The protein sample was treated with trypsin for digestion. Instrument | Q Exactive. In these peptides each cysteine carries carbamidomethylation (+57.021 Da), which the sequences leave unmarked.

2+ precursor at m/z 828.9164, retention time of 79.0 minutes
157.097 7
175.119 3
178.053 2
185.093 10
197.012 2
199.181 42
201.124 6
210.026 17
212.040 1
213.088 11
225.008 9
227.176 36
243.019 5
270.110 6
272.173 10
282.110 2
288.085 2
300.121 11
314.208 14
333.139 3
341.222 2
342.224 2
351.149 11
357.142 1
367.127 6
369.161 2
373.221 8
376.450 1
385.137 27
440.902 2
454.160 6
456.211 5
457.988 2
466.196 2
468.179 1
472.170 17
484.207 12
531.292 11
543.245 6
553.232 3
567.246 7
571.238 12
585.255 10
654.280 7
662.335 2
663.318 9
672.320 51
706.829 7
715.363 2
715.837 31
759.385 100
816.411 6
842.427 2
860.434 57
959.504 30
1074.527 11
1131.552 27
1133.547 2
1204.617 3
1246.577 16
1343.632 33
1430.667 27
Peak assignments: internal SP-CO = 157.097 | y1 = 175.119 | internal SP = 185.093 | a2 = 199.181 | internal IS = 201.124 | internal PD = 213.088 | b2 = 227.176 | internal PDG = 270.110 | y2 = 272.173 | internal SPD-H2O = 282.110 | internal DGD = 288.085 | internal SPD = 300.121 | b3 = 314.208 | internal SPDG = 357.142 | y3 = 373.221 | internal PDGD = 385.137 | internal PDGDV = 484.207 | y5 = 531.292 | internal PDGDVT = 585.255 | y6 = 662.335 | y13-H2O++ = 663.318 | y13++ = 672.320 | y14-H2O++ = 706.829 | y14++ = 715.837 | y7 = 759.385 | y8-H2O = 842.427 | y8 = 860.434 | y9 = 959.504 | y10 = 1074.527 | y11 = 1131.552 | y12 = 1246.577 | y13 = 1343.632 | y14 = 1430.667
Proposed peptide: LISPDGDVTPMGTTPR [99%]
Calculated monoisotopic mass: 1655.8189 Da
Explained intensity: 81%
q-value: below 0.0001
Order not fixed by the main ion series: G12-T13